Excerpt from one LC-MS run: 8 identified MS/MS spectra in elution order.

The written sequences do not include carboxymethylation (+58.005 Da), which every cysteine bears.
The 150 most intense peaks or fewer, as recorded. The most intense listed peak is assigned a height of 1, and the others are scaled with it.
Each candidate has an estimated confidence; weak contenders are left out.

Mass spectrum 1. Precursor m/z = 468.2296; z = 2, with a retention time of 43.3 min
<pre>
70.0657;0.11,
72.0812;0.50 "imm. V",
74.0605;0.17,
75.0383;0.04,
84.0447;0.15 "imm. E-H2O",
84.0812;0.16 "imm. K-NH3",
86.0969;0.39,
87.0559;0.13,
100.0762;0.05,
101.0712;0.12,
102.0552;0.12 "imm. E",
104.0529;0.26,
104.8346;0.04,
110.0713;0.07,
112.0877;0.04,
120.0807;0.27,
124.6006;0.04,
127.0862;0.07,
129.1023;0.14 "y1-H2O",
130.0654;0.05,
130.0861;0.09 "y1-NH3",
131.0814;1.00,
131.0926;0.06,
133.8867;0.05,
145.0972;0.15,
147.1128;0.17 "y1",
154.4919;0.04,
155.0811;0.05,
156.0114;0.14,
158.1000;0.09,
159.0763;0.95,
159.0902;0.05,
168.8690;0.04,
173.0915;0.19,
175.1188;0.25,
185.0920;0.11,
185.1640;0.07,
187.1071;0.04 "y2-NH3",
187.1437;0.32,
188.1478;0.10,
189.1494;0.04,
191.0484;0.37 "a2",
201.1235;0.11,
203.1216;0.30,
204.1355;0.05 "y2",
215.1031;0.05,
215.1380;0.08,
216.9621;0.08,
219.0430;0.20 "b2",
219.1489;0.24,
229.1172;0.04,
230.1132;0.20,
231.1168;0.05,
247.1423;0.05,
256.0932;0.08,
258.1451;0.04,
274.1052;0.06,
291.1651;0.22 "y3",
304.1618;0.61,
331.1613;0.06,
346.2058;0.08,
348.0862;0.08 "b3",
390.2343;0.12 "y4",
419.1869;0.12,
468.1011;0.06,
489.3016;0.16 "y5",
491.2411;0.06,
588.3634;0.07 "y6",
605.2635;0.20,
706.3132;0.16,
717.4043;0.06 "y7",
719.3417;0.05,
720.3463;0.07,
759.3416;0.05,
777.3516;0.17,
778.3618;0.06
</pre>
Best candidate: GCEVVVSGK
P(correct): 0.99
Lower-ranked matches: none
Calculated monoisotopic mass: 934.4430 Da; Mass error: +1.8 ppm; Bond coverage: 7 of 8
Likely co-fragmented peptide: SAATWDER/2 at m/z 468.21, with b2 159.0763, y1 175.1188, b3 230.1132, y2 304.1618, b4 331.1613, y3 419.1869, y4 605.2635, y5 706.3132, y6 777.3516

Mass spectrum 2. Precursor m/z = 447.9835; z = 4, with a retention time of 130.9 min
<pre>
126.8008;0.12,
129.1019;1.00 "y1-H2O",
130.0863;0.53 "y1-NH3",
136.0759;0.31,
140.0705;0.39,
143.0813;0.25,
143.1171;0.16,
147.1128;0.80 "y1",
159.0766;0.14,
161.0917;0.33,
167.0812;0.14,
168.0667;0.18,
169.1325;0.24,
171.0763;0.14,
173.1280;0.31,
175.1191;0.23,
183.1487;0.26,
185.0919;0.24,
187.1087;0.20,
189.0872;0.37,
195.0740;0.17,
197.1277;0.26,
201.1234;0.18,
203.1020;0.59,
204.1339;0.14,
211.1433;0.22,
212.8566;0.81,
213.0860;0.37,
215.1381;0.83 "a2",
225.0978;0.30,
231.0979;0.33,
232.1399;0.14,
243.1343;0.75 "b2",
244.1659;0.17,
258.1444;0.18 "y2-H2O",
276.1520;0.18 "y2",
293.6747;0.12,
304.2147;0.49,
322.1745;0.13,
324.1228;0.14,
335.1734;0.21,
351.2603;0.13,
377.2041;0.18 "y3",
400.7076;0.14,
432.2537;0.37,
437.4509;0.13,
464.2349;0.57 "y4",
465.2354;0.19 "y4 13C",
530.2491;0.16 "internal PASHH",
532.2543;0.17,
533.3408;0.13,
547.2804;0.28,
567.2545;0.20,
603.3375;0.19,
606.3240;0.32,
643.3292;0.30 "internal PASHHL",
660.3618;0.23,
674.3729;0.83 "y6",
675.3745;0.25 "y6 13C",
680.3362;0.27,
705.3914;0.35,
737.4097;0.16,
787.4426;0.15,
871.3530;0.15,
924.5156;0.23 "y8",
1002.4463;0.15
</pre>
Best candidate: IETEPASHHLPLSTEK
P(correct): 0.99
Lower-ranked matches: none
Calculated monoisotopic mass: 1787.9054 Da; Mass error: -0.3 ppm; Bond coverage: 7 of 15

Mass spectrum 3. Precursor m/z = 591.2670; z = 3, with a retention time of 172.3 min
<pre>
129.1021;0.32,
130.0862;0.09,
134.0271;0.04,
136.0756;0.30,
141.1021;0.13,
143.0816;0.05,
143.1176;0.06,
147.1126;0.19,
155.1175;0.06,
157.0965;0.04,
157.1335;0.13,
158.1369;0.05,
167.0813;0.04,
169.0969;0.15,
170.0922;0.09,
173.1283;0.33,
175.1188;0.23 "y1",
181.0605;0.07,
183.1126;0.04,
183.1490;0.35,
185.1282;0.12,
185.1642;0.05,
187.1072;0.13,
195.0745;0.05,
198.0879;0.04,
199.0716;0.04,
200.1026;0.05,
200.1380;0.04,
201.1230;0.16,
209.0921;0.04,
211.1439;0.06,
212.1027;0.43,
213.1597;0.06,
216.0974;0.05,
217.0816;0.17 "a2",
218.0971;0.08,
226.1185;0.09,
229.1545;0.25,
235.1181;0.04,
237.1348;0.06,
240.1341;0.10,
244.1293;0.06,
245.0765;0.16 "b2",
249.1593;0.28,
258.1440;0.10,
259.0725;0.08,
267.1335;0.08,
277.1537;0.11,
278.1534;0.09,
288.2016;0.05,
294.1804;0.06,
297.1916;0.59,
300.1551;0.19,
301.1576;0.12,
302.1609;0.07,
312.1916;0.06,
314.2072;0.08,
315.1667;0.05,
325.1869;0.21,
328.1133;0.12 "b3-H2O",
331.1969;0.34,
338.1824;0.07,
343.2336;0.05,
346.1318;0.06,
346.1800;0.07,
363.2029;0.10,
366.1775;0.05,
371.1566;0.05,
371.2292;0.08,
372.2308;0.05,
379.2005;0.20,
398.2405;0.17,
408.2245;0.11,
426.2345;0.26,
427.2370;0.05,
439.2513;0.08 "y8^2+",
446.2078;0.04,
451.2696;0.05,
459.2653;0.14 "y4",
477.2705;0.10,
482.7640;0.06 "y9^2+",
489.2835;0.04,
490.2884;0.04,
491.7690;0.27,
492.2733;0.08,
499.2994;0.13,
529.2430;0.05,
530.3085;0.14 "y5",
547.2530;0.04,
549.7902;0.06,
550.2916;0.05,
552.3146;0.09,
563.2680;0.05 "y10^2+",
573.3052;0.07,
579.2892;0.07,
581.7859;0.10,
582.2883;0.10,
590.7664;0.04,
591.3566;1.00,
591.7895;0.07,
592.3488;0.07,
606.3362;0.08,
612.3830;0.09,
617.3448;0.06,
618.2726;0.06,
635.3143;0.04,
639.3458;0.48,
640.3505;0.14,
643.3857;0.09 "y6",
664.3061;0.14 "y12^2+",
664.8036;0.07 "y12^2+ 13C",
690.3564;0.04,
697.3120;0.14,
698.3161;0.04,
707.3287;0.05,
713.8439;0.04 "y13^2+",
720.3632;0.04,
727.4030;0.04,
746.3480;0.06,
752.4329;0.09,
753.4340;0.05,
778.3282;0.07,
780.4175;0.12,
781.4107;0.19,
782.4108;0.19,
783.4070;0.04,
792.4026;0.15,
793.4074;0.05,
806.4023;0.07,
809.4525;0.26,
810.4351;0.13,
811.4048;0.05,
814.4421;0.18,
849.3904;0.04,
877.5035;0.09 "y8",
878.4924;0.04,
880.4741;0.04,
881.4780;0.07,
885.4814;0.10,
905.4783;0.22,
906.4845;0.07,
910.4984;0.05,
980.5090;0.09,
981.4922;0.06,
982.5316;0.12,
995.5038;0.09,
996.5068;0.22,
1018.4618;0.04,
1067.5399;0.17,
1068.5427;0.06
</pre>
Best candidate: DETVSDCSPHIANIGR
P(correct): 0.90
Lower-ranked matches: none
Calculated monoisotopic mass: 1770.7843 Da; Mass error: -2.9 ppm; Bond coverage: 10 of 15
Likely co-fragmented peptide: KDAMTAQNTGISTLYR/3 at m/z 590.63, with b2 244.1293, b3 315.1667, y2 338.1824, b4 446.2078, b5 547.2530, y4 552.3146, y5 639.3458, b7 746.3480, y6 752.4329, y7 809.4525, y8 910.4984, b10 1018.4618

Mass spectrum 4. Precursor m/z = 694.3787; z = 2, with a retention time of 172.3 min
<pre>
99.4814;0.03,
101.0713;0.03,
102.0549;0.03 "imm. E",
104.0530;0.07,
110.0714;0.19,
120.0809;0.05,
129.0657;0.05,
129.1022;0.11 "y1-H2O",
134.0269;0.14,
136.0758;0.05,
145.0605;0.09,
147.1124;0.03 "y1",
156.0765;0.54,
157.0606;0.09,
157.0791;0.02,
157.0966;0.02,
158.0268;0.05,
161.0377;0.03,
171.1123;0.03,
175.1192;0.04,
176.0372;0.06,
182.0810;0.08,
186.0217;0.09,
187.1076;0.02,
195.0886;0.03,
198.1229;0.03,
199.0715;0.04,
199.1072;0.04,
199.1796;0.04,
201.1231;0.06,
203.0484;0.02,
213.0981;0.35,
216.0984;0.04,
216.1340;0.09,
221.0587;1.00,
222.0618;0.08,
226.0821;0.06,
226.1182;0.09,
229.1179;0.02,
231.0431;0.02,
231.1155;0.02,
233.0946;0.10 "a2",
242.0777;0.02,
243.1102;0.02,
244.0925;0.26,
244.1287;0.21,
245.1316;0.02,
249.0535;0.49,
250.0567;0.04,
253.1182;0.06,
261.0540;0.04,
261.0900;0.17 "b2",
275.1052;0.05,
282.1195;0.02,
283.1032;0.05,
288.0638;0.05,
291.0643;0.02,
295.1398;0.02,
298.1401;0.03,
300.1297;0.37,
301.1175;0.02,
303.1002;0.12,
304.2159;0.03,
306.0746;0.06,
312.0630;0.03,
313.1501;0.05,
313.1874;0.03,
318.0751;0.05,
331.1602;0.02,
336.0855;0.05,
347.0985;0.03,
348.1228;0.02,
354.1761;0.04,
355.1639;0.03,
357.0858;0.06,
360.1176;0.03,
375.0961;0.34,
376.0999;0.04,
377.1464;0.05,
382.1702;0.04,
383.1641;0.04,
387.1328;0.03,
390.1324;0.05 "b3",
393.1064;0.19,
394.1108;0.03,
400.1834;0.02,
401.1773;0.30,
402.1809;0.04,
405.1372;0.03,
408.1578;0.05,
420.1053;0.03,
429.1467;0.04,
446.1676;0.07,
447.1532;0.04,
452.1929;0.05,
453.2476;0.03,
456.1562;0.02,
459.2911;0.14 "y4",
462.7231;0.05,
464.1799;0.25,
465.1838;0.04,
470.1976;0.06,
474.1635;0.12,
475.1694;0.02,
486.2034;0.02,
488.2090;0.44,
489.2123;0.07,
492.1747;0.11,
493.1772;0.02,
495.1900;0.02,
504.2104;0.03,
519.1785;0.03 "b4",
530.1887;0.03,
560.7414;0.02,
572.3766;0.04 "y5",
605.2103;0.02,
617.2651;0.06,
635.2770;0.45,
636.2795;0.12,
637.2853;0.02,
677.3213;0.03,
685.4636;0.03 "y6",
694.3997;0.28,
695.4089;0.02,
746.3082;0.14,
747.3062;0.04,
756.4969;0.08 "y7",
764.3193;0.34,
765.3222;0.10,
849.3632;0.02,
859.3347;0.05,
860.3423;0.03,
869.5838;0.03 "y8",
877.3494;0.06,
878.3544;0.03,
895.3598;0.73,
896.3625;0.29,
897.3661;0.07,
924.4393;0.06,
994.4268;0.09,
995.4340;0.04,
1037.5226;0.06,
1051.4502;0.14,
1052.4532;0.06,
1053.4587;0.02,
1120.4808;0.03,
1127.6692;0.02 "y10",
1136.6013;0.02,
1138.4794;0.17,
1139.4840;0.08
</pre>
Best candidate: VCEEIAIIPSKK
P(correct): 0.90
Lower-ranked matches: none
Calculated monoisotopic mass: 1386.7429 Da; Mass error: -0.0 ppm; Bond coverage: 8 of 11

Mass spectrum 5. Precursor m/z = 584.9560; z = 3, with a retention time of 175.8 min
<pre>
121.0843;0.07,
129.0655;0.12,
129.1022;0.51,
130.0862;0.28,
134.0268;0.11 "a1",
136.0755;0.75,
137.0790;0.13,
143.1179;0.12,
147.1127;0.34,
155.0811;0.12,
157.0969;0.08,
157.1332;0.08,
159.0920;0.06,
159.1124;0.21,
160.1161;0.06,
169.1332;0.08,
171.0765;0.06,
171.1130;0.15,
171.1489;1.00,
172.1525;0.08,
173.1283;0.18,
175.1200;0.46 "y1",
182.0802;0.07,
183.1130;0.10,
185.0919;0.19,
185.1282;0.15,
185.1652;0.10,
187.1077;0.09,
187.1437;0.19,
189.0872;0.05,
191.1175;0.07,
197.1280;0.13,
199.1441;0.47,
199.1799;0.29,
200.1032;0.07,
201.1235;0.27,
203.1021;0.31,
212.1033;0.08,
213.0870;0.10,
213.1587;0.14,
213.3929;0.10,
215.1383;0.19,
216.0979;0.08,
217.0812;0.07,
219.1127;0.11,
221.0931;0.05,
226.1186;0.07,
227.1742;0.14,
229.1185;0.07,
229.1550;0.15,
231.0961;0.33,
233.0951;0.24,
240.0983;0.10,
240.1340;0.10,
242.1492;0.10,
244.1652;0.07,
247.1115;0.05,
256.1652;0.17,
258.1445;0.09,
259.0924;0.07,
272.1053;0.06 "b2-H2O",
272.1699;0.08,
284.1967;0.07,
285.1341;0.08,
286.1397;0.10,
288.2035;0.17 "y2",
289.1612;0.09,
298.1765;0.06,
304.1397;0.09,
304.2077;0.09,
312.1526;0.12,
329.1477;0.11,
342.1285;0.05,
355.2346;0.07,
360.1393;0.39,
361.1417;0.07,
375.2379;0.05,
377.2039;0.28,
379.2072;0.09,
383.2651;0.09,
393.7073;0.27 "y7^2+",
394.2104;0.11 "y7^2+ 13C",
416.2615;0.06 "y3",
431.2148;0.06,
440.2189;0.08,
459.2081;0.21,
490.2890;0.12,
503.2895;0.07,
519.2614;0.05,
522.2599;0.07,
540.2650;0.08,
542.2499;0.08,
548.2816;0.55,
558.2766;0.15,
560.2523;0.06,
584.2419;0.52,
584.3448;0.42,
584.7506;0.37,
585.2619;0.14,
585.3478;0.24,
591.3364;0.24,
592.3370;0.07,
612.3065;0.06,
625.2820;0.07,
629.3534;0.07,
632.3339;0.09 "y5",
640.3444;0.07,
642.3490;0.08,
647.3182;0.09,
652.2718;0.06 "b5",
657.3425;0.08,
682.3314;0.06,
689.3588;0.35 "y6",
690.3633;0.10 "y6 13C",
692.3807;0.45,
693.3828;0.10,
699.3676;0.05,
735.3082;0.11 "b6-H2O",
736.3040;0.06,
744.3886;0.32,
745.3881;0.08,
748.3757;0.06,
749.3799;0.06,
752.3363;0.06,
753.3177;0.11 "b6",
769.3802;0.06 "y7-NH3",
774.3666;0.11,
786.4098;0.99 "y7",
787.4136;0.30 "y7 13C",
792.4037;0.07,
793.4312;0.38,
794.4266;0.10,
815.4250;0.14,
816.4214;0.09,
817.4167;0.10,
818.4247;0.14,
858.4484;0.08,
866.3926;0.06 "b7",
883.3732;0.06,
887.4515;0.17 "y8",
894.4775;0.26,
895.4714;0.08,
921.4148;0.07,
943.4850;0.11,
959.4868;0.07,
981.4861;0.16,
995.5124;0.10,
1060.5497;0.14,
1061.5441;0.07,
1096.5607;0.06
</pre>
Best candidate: CKSQFTITPGSEQIR
P(correct): 0.98
Lower-ranked matches: none
Calculated monoisotopic mass: 1751.8512 Da; Mass error: -2.9 ppm; Bond coverage: 9 of 14
Likely co-fragmented peptide: VVTEEVTTTTTTITEK/3 at m/z 584.98, with y1 147.1127, b2 199.1441, y3 377.2039, y4 490.2890, b5 558.2766, y5 591.3364, b6 657.3425, y6 692.3807, y7 793.4312, y8 894.4775

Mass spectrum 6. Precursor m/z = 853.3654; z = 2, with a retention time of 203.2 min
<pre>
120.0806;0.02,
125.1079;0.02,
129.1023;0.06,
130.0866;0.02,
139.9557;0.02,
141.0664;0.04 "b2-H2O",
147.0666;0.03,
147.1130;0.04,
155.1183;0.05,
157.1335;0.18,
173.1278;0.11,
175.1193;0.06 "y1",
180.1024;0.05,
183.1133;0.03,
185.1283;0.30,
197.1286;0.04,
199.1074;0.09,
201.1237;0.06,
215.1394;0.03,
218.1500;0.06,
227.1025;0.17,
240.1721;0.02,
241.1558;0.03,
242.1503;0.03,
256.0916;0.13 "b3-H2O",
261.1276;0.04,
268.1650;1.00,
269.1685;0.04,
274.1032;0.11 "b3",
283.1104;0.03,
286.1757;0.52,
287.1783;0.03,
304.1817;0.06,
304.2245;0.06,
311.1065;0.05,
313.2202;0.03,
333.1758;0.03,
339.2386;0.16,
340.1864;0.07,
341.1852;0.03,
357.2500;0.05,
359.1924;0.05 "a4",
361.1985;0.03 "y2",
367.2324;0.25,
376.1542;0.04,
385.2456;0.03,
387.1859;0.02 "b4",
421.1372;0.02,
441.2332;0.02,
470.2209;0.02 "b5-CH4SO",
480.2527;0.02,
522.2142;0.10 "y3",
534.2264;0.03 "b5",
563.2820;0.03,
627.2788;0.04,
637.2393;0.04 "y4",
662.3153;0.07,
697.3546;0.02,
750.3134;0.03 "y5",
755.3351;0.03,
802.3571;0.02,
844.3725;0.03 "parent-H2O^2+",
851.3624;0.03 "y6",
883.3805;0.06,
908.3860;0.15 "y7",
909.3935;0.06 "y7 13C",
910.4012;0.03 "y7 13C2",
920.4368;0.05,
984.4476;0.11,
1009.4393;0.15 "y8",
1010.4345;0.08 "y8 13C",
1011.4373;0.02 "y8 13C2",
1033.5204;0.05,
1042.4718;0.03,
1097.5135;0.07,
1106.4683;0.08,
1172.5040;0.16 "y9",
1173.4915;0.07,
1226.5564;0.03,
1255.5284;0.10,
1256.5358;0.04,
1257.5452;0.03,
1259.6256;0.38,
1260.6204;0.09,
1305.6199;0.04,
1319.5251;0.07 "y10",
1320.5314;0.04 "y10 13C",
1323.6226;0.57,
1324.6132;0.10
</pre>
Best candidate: GTDIM[Oxidation]YTGTLDCWR
P(correct): 0.99
Lower-ranked matches: none
Calculated monoisotopic mass: 1704.7124 Da; Mass error: +2.3 ppm; Bond coverage: 11 of 13

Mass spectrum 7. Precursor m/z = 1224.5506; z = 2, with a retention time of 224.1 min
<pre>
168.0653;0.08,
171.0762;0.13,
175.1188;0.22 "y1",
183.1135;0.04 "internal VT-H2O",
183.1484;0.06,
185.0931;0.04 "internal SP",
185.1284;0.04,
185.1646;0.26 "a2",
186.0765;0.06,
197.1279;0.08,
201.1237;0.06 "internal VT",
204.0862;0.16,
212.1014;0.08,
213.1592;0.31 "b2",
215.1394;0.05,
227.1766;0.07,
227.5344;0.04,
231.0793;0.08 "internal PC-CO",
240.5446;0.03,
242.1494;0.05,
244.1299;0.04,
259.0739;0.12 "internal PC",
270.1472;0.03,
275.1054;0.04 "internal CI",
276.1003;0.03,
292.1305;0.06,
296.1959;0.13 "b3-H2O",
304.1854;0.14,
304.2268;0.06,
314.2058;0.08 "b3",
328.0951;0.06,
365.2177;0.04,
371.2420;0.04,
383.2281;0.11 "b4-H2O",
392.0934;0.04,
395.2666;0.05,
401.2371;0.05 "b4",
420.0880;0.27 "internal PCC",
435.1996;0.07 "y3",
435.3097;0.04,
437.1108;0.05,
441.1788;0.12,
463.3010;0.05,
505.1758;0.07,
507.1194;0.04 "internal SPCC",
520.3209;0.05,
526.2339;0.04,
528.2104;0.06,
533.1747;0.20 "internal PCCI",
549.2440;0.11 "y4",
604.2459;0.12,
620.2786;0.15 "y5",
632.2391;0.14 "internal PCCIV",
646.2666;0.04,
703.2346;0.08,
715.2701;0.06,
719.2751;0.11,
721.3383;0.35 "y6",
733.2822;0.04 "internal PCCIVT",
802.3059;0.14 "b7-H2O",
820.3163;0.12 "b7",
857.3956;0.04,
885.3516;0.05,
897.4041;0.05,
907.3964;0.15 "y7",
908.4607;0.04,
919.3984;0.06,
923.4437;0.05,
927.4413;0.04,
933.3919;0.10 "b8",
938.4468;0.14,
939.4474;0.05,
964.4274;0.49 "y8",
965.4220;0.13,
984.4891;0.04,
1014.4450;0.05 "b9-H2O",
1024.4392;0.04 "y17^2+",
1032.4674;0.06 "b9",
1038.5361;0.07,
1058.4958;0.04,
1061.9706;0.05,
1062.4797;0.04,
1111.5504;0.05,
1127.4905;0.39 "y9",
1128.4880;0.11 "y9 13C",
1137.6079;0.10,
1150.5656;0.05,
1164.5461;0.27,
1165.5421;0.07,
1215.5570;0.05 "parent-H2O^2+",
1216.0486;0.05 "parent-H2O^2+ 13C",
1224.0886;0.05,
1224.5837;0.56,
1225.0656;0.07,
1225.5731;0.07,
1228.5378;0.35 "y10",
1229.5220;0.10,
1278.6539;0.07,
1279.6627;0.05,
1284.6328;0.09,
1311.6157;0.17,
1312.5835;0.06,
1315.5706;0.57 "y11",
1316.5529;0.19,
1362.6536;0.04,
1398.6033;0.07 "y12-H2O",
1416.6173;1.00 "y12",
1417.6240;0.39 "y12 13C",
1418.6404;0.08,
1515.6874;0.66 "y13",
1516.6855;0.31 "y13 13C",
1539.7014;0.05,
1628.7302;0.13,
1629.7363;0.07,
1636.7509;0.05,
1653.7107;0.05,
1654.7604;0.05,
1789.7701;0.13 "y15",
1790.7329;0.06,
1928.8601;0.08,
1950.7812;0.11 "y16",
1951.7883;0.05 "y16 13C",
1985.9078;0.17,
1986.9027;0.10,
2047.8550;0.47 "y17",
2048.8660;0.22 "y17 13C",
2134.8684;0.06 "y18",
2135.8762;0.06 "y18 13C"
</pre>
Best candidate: LVTSPCCIVTSTYGWTANMER
P(correct): 0.99
Lower-ranked matches: none
Calculated monoisotopic mass: 2447.0807 Da; Mass error: +2.4 ppm; Bond coverage: 18 of 20

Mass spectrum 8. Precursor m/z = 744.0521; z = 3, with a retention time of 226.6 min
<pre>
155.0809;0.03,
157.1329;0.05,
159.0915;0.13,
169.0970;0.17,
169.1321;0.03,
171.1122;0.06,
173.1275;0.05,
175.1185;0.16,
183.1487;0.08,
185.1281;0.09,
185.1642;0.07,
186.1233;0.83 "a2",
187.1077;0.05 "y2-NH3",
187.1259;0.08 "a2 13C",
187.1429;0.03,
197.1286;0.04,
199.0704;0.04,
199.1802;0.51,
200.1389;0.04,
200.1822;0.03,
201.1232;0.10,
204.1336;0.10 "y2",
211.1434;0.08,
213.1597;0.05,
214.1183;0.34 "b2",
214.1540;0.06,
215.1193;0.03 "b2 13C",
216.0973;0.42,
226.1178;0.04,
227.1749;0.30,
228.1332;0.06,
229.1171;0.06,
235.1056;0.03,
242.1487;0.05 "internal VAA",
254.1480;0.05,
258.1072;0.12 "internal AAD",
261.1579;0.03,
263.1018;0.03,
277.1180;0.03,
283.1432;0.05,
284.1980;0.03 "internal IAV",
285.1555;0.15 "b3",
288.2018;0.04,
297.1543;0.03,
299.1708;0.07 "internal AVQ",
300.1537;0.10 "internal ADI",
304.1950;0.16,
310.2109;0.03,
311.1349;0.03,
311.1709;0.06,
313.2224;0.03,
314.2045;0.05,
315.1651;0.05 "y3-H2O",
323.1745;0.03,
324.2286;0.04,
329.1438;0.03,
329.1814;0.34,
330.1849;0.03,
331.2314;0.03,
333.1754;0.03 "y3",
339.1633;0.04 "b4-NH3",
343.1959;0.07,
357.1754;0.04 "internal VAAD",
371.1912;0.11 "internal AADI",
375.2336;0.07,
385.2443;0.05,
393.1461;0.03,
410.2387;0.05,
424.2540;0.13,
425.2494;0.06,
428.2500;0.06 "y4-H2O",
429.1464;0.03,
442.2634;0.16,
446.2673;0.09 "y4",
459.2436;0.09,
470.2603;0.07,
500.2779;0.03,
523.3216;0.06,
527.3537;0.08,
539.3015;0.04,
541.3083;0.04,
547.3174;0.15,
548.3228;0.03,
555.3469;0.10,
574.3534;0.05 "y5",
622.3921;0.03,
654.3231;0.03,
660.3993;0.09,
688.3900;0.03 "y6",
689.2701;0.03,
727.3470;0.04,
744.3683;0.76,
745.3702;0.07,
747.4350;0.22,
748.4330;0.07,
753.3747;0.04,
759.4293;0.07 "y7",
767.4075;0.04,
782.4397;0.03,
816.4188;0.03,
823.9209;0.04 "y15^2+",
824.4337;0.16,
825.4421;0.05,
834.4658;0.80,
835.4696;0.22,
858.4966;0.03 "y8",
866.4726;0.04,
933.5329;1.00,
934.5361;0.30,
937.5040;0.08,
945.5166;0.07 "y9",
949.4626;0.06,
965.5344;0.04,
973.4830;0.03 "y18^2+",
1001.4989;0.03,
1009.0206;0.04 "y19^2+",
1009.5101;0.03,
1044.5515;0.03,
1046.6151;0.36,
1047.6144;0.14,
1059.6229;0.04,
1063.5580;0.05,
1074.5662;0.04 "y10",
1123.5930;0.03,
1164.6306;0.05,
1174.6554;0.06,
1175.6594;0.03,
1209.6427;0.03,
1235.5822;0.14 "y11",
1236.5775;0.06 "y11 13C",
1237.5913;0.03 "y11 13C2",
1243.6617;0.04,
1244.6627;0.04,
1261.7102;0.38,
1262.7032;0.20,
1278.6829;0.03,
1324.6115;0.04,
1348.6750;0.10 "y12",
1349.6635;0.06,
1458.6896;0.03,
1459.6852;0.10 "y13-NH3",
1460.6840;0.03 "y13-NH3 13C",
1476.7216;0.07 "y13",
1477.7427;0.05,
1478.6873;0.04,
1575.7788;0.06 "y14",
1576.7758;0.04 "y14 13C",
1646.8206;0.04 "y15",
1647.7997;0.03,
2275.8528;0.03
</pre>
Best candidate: NVAADIAVQLCESVANKLEGK
P(correct): 0.99
Lower-ranked matches: none
Calculated monoisotopic mass: 2229.1311 Da; Mass error: +1.5 ppm; Bond coverage: 16 of 20
Likely co-fragmented peptide: LISQIVSSITASLR/2 at m/z 744.44, with y1 175.1185, b2 227.1749, y2 288.2018, b3 314.2045, y3 375.2336, b4 442.2634, y5 547.3174, b5 555.3469, y6 660.3993, y7 747.4350, y8 834.4658, y9 933.5329, y10 1046.6151, y12 1261.7102

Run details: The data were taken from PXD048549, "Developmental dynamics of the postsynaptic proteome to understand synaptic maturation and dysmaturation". The study's record names Callithrix jacchus and Mus musculus. Sample conditions: health: normal; time: adult; extract: postsynaptic density fraction. The peptides result from digestion with trypsin. Data were collected with HCD fragmentation on Q Exactive HF-X.